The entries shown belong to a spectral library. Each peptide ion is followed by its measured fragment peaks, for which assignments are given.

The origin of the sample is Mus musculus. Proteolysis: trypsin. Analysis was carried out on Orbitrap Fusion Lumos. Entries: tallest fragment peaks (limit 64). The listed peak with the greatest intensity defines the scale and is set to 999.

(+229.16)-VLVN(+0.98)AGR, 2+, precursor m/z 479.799
BEGIN PEAKS
303.178 = 999 <y3>;
230.171 = 405 <tag ion>;
656.420 = 339 <b4>;
442.324 = 317 <b2>;
329.240 = 290 <b1>;
175.120 = 224 <y1>;
286.152 = 186 <y3-17>;
301.245 = 169 <a1>;
541.393 = 123 <b3>;
801.464 = 85;
285.168 = 75 <y3-18>;
268.141 = 75;
158.093 = 65 <y1-17>;
269.125 = 64;
804.473 = 61;
803.474 = 56;
800.464 = 40;
630.359 = 40 <y6>;
227.103 = 38;
414.329 = 38 <a2>;
154.062 = 37;
367.230 = 36;
267.157 = 33;
459.278 = 32;
252.099 = 31;
157.109 = 31 <y1-18>;
376.277 = 31;
584.435 = 30;
513.398 = 30 <a3>;
226.119 = 27;
248.181 = 26;
188.160 = 26;
244.094 = 25 <internal-N(+0.98)AG>;
401.179 = 24 <y4-17>;
527.261 = 23;
176.160 = 22;
458.237 = 22;
225.135 = 21;
251.115 = 21;
384.153 = 21;
244.130 = 20;
729.428 = 20;
185.165 = 20 <internal-LV-28>;
173.150 = 19;
133.043 = 18;
786.448 = 18;
213.160 = 17 <internal-LV>;
388.240 = 16;
328.256 = 16;
558.419 = 16;
171.088 = 16;
232.141 = 16 <y2>;
136.076 = 16;
186.154 = 16;
241.130 = 15;
783.438 = 15;
673.446 = 14;
530.294 = 14;
229.168 = 14;
393.235 = 14;
250.137 = 14;
328.188 = 14 <internal-LVN(+0.98)>;
517.275 = 13 <y5>;
251.653 = 13
END PEAKS
Chance of being right: 99%

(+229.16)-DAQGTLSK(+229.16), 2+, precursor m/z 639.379
BEGIN PEAKS
230.171 = 999 <tag ion>;
345.198 = 505 <b1>;
1120.622 = 421;
463.309 = 308 <y2>;
702.363 = 286 <b5>;
376.277 = 286 <y1>;
416.235 = 264 <b2>;
544.294 = 258 <b3>;
734.462 = 255 <y5>;
1122.632 = 243;
1119.625 = 211;
933.557 = 197 <y7>;
388.240 = 188 <a2>;
576.393 = 159 <y3>;
273.213 = 153;
601.315 = 146 <b4>;
815.447 = 127 <b6>;
674.368 = 124 <a5>;
516.299 = 112 <a3>;
1048.585 = 106;
902.480 = 100 <b7>;
630.374 = 94 <precursor-18^2>;
188.160 = 87;
920.490 = 84;
862.520 = 84 <y6>;
677.440 = 83 <y4>;
787.452 = 78 <a6>;
176.160 = 74;
802.434 = 69;
475.345 = 69;
301.244 = 67;
1103.605 = 66;
658.336 = 65;
1102.607 = 65;
329.240 = 62;
684.352 = 59 <b5-18>;
248.181 = 57;
186.153 = 57;
845.495 = 54 <y6-17>;
433.262 = 53;
1105.612 = 52;
797.437 = 51 <b6-18>;
173.150 = 50;
801.430 = 43;
948.539 = 35;
175.157 = 33;
247.197 = 29;
617.365 = 29;
1101.611 = 28;
430.287 = 28;
229.167 = 26;
884.469 = 26 <b7-18>;
1118.642 = 25;
919.507 = 25;
776.432 = 25;
874.486 = 25 <a7>;
200.103 = 22 <internal-AQ>;
844.509 = 22 <y6-18>;
175.119 = 20;
716.451 = 20 <y5-18>;
901.497 = 20;
771.420 = 19;
313.244 = 18;
719.433 = 18
END PEAKS
Chance of being right: 99%

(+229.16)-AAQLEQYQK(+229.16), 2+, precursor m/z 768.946
BEGIN PEAKS
230.171 = 999 <tag ion>;
246.156 = 366;
175.119 = 212;
500.304 = 200 <b3>;
376.277 = 185 <y1>;
301.208 = 153 <b1>;
742.431 = 147 <b5>;
273.213 = 127 <a1>;
446.245 = 124;
372.245 = 116 <b2>;
705.403 = 113;
964.559 = 108;
870.490 = 106 <b6>;
613.388 = 101 <b4>;
188.160 = 98;
667.398 = 98 <y3>;
576.320 = 92;
315.260 = 89;
248.181 = 83;
844.457 = 78;
504.336 = 75 <y2>;
1207.578 = 75;
745.389 = 75;
715.400 = 72;
343.255 = 72;
373.184 = 72;
924.501 = 70 <y5>;
1086.538 = 69;
472.309 = 65 <a3>;
331.219 = 64;
833.458 = 62;
176.160 = 61;
714.896 = 61;
1379.757 = 59;
795.459 = 59 <y4>;
736.943 = 56;
158.093 = 53;
1274.670 = 53;
1380.653 = 52;
173.150 = 51;
1272.663 = 50;
133.043 = 50;
1383.661 = 50;
856.372 = 48;
186.153 = 47;
418.251 = 46;
585.393 = 44 <a4>;
229.130 = 44;
1033.555 = 43 <b7>;
303.224 = 42;
677.371 = 41;
175.157 = 41;
849.389 = 39;
714.437 = 39 <a5>;
287.192 = 38;
489.288 = 38;
1382.765 = 36;
1378.755 = 36;
681.415 = 35;
1271.664 = 35;
1037.586 = 34 <y6>;
778.430 = 34 <y4-17>;
487.309 = 34 <y2-17>;
746.429 = 32
END PEAKS
Chance of being right: 99%

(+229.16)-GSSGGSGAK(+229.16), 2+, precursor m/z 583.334
BEGIN PEAKS
230.170 = 999 <tag ion>;
1008.532 = 905;
1011.539 = 628;
1010.540 = 510;
1007.532 = 429;
376.276 = 320 <y1>;
936.495 = 246;
808.399 = 202;
287.192 = 181 <b1>;
719.354 = 180 <b7>;
504.335 = 151 <y3>;
175.119 = 147;
591.367 = 136 <y4>;
574.327 = 131 <precursor-18^2>;
346.229 = 130 <a2>;
705.408 = 124 <y6>;
634.338 = 124 <a6>;
176.160 = 121;
790.391 = 112 <b8>;
188.160 = 111;
762.394 = 98 <a8>;
433.261 = 97 <a3>;
792.442 = 92 <y7>;
990.514 = 90;
461.256 = 84 <b3>;
374.224 = 83 <b2>;
879.473 = 82 <y8>;
992.529 = 78;
447.313 = 74 <y2>;
550.797 = 72;
551.835 = 69;
338.183 = 66;
828.214 = 64;
248.181 = 64;
542.721 = 62;
878.446 = 60;
589.688 = 59;
648.391 = 58 <y5>;
440.246 = 58;
424.274 = 58;
390.071 = 57;
237.318 = 57;
901.484 = 57;
546.159 = 56;
504.143 = 55;
212.705 = 55;
518.279 = 54 <b4>;
730.941 = 54;
662.332 = 54 <b6>;
222.740 = 52;
229.992 = 51;
301.176 = 50;
838.304 = 50;
191.095 = 48;
220.743 = 48;
183.716 = 47
END PEAKS
Chance of being right: 99%

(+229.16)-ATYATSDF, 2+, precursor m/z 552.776
BEGIN PEAKS
565.320 = 999 <b3>;
120.081 = 718 <immonium F>;
636.357 = 640 <b4>;
166.087 = 584 <y1>;
402.256 = 574 <b2>;
537.325 = 276 <a3>;
301.208 = 251 <b1>;
230.171 = 195 <tag ion>;
719.394 = 160 <b5-18>;
608.362 = 158 <a4>;
281.114 = 156 <y2>;
136.076 = 152 <immonium Y>;
737.405 = 137 <b5>;
235.108 = 125 <internal-YA>;
547.309 = 112 <b3-18>;
203.067 = 112 <internal-SD>;
157.061 = 102;
273.213 = 100 <a1>;
171.077 = 98 <internal-TS-18>;
246.077 = 95;
175.072 = 87 <internal-SD-28>;
939.463 = 80 <b7>;
521.293 = 77;
709.410 = 74 <a5>;
374.261 = 73 <a2>;
693.378 = 68;
200.071 = 67;
221.093 = 64;
358.230 = 60;
384.246 = 55 <b2-18>;
263.103 = 53 <y2-18>;
286.104 = 49 <internal-TSD-18>;
806.426 = 47 <b6-18>;
346.204 = 44;
175.087 = 37;
389.720 = 33;
796.442 = 32 <a6>;
175.119 = 31;
161.093 = 31 <internal-TS-28>;
153.066 = 29;
493.298 = 29;
824.437 = 28 <b6>;
155.082 = 28 <internal-AT-18>;
582.346 = 24;
189.088 = 23 <internal-TS>;
173.093 = 22 <internal-AT>;
304.130 = 21;
268.094 = 21;
635.354 = 20;
201.140 = 20;
921.452 = 18 <b7-18>;
224.104 = 18;
240.099 = 18;
394.712 = 18;
196.109 = 18;
519.315 = 17;
217.098 = 17;
304.115 = 17 <internal-TSD>;
401.253 = 16;
245.093 = 16;
149.060 = 16;
143.082 = 15;
237.124 = 15;
564.337 = 15
END PEAKS
Chance of being right: 99%